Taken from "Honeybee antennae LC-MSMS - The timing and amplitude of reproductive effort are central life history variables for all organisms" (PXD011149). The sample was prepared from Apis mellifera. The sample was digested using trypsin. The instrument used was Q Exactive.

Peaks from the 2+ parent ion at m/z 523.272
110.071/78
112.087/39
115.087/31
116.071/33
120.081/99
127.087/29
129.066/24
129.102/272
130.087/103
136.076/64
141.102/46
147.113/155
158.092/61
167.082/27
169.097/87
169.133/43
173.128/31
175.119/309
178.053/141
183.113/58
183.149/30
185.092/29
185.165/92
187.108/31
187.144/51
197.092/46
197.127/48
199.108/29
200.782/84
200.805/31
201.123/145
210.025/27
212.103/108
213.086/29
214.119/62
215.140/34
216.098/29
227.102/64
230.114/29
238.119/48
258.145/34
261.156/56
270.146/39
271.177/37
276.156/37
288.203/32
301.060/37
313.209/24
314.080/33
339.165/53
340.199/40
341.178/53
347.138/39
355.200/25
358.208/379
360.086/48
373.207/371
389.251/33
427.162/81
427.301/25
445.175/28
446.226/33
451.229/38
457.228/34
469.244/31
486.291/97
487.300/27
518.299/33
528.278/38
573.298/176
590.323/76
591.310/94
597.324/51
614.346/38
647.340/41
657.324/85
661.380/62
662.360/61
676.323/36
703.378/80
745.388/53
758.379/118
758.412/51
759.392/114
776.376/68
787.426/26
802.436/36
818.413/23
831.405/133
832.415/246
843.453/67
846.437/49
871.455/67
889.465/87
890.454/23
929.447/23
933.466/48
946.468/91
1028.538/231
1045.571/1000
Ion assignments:
147.113	y1
276.156	y2
373.207	y3
486.291	y4
614.346	y5
745.388	y6
832.415	y7
946.468	y8
214.119	b2
129.102	y1-H2O
130.087	y1-NH3
258.145	y2-H2O
355.200	y3-H2O
597.324	y5-NH3
929.447	y8-NH3
197.092	b2-NH3
Best candidate: VNSMQLPEK
Estimated confidence: near certain, 99%
Mods: none; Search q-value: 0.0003; Observed mass: 1044.529 Da; Order taken from the database: none